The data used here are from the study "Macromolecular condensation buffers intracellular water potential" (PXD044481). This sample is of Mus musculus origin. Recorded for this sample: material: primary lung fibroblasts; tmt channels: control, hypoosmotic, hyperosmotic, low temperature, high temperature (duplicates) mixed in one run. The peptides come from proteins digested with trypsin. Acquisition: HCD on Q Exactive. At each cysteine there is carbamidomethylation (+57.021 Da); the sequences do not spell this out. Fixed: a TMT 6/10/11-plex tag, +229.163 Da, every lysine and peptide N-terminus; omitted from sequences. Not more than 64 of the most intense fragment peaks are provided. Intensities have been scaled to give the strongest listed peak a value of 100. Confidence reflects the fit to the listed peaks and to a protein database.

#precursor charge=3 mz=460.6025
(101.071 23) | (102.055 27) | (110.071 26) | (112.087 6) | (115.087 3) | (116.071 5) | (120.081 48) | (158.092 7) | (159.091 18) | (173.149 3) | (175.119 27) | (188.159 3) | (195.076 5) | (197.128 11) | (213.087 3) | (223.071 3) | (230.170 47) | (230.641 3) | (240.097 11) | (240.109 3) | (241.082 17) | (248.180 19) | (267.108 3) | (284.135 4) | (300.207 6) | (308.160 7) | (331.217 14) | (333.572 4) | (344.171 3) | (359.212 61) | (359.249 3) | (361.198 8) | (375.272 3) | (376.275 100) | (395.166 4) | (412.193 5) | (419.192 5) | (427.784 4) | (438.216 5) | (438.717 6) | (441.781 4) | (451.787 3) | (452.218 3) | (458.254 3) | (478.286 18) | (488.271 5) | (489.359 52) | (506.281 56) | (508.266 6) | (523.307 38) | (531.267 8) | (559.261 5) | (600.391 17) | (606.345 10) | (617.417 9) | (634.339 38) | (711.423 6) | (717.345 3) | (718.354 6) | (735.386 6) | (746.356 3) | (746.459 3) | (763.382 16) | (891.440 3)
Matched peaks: 376.275 (y1 +K); 489.359 (y2 +L); 617.417 (y3 +Q); 746.459 (y4 +E); 359.212 (b1 +E); 506.281 (b2 +F); 634.339 (b3 +Q); 763.382 (b4 +E); 891.440 (b5 +Q); 359.249 (y1-17); 600.391 (y3-17); 488.271 (b2-18); 746.356 (b4-17); 331.217 (a1); 478.286 (a2); 606.345 (a3); 735.386 (a4); 101.071 (Imm-Q); 102.055 (Imm-E); 120.081 (Imm-F); 230.170 (cleaved tag)
Best candidate: EFQEQLK (99%)
Monoisotopic mass: 1378.7862 Da
Explained intensity: 63%
Backbone bonds with an ion: 6 of 6
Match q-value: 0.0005
Measured neutral mass: 1378.786 Da